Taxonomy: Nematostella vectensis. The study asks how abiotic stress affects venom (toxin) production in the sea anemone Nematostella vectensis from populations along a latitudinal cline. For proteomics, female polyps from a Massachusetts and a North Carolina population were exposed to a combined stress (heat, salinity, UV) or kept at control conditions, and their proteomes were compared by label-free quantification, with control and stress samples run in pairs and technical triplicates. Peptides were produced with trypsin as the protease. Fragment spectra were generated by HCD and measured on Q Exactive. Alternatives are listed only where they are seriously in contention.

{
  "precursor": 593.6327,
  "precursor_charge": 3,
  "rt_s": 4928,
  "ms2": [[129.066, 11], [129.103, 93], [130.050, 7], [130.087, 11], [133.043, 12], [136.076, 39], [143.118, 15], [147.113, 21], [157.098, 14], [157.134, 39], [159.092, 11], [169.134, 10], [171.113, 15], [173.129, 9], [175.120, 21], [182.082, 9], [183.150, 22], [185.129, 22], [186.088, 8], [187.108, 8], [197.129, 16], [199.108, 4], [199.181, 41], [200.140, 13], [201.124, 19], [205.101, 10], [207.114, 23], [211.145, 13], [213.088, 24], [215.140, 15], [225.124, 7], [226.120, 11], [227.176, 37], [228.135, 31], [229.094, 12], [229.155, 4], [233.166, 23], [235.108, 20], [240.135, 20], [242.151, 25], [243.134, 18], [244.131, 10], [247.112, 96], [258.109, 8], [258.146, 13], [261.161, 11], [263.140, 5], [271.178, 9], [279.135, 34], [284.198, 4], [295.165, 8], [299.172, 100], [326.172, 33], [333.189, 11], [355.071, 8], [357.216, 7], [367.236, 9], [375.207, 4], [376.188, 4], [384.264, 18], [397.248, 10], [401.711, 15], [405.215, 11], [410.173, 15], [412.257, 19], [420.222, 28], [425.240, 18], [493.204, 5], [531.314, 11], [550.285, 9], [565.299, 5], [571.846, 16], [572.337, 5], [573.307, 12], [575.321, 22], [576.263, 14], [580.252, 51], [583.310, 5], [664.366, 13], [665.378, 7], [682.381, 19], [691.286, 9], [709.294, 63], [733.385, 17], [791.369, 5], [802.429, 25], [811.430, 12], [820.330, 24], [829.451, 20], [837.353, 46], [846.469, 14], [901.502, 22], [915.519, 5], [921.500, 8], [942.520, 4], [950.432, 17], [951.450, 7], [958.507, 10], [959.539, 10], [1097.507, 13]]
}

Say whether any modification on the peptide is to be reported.
Yes, it bears carbamidomethylation on C11.

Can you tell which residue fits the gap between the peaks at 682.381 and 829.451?
The distance between the peaks is 147.070, which fits the residue mass of phenylalanine (F), 147.068.

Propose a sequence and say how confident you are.
EKPDLVFLQEC(cam)SSAR (0.99)

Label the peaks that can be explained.
175.12,y1
333.19,y3
420.22,y4
580.25,y5
709.29,y6
837.35,y7
950.43,y8
1097.51,y9
258.15,b2
583.31,b5
682.38,b6
829.45,b7
691.29,y6-18
820.33,y7-17
410.17,y7-18^2+
240.14,b2-18
565.30,b5-18
664.37,b6-18
811.43,b7-18
326.17,int. PDL
425.24,int. PDLV
133.04,Imm-C(cam)